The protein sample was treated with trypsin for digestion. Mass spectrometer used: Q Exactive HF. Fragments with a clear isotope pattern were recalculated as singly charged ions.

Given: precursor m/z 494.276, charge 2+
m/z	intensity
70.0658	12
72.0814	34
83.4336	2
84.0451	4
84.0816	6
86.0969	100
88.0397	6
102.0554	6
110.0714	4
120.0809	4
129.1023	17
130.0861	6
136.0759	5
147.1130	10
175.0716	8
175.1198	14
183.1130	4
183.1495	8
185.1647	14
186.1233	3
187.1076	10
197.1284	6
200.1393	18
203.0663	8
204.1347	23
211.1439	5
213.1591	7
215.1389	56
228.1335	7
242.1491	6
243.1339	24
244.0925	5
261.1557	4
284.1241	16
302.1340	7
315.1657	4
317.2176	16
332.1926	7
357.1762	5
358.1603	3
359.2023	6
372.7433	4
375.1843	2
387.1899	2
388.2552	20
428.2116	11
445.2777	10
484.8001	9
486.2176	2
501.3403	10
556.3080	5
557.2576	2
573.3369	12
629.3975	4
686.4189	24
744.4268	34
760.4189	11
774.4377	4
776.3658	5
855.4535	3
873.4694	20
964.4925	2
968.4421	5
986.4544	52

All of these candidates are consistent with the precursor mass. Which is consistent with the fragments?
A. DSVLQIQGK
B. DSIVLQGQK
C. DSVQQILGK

Select A (DSVLQIQGK).

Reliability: confident, 99%
Assigned peaks:
m/z 147.1130: y1
m/z 204.1347: y2
m/z 332.1926: y3
m/z 445.2777: y4
m/z 573.3369: y5
m/z 686.4189: y6
m/z 203.0663: b2
m/z 302.1340: b3
m/z 129.1023: y1-H2O
m/z 130.0861: y1-NH3
m/z 186.1233: y2-H2O
m/z 187.1076: y2-NH3
m/z 315.1657: y3-NH3
m/z 556.3080: y5-NH3
m/z 284.1241: b3-H2O
m/z 88.0397: a1
m/z 175.0716: a2
m/z 72.0814: immonium V
m/z 84.0451: immonium Q-NH3
m/z 84.0816: immonium K-NH3
m/z 86.0969: immonium L/I